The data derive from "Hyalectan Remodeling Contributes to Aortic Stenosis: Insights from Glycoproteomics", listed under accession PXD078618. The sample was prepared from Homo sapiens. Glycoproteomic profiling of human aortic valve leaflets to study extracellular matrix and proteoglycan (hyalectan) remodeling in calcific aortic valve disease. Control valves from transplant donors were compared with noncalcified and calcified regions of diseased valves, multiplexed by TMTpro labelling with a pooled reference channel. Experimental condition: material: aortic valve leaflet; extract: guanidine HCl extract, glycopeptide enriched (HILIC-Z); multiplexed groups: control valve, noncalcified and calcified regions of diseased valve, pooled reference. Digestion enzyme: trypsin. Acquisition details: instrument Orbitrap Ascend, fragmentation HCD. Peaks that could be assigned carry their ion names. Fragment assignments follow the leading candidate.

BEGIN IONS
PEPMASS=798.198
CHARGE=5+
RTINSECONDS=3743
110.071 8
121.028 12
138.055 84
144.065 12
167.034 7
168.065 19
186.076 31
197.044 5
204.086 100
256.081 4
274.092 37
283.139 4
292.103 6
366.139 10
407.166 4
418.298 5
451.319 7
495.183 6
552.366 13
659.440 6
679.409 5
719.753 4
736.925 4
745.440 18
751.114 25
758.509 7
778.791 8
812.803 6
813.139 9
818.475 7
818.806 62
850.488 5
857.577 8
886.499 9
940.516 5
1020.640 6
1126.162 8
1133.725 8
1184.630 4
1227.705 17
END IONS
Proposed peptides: no confident match
Neutral mass: 3985.954 Da